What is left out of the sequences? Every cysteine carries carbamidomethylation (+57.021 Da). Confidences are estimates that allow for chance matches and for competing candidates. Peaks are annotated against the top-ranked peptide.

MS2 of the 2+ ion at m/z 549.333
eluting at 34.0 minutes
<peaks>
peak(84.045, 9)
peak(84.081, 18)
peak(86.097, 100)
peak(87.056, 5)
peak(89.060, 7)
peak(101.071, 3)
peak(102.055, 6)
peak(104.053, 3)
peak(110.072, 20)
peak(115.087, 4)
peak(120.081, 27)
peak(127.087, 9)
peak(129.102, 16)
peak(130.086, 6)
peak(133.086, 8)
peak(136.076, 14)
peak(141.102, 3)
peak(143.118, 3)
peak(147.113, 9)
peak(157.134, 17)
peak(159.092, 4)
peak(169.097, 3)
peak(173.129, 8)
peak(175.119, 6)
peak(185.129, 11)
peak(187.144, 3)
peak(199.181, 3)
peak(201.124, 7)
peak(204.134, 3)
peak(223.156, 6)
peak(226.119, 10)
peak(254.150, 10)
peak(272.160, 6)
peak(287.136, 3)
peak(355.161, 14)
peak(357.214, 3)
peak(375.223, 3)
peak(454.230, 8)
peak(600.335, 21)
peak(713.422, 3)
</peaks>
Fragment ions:
ion	m/z
immonium E-H2O	84.045
immonium K-NH3	84.081
immonium L/I	86.097
immonium Q	101.071
immonium E	102.055
y1-H2O	129.102
y1-NH3	130.086
y1	147.113
a2	157.134
SL-CO internal	173.129
b2	185.129
SL internal	201.124
PQ internal	226.119
b3-H2O	254.150
b3	272.160
PQE internal	355.161
y6++	357.214
y3	375.223
PQEV internal	454.230
y5	600.335
y6	713.422
Plausible peptides:
- LASLIPQEVK	0.99
Modified residues: none
Elemental formula: C50H88N12O15
Calculated mass: 1096.6492 Da
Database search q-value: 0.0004
Neutral mass: 1096.651 Da
Residues the ladder does not order: L1-A2, P6-Q7, E8-V9

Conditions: The peptides come from proteins digested with trypsin. The method of fragmentation was HCD.